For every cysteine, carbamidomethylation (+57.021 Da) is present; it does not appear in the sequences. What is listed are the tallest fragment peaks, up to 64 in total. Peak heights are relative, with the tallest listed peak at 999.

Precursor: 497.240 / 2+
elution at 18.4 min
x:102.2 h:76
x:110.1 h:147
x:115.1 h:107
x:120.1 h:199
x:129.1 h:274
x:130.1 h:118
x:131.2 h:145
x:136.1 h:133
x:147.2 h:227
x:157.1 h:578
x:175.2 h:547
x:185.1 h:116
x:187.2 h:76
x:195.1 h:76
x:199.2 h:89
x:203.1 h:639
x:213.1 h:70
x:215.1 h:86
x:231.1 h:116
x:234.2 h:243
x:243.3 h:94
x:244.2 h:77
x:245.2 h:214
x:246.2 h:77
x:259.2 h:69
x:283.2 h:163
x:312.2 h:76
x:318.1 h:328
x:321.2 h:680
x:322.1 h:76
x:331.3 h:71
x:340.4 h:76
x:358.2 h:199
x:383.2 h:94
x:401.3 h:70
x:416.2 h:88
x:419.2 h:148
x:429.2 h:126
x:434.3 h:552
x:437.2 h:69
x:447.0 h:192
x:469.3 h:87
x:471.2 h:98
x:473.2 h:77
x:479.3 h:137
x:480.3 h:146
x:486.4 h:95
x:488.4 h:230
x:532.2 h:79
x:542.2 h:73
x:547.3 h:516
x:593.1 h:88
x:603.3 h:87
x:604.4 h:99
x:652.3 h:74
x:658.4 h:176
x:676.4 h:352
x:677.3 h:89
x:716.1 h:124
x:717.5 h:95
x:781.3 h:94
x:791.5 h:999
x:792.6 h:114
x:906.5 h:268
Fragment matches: 147.2 (y1+); 234.2 (y2+); 321.2 (y3+); 434.3 (y4+); 547.3 (y5+); 676.4 (y6+); 791.5 (y7+); 906.5 (y8+); 203.1 (b2+); 318.1 (b3+); 129.1 (y1-H2O+); 658.4 (y6-H2O+); 185.1 (b2-H2O+); 429.2 (b4-H2O+); 542.2 (b5-H2O+); 175.2 (a2+); 419.2 (a4+); 532.2 (a5+); 488.4 (parent-H2O++); 677.3 (y6+ iso1); 792.6 (y7+ iso1)
Possible identities:
1. SDDELLSSK (very strong, 99%)
Elemental formula: C40H68N10O19 | Calculated monoisotopic mass: 992.4662 Da | Cleavages seen: 8 of 8 | Source protein: Neuron navigator 1 (NAV1, Q8NEY1) | Position in protein: 199-207 | Measured neutral mass: 992.465 Da | Stretches of unproven order: none

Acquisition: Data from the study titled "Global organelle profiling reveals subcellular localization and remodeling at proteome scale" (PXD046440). Species listed for the study: Homo sapiens and Human coronavirus OC43. Recorded for this sample: strain: HEK293; material: cells. Protease used: trypsin. Mass spectrometer Orbitrap Fusion Lumos, fragmentation HCD. Low-resolution MS/MS; allow 0.5 m/z on fragment masses.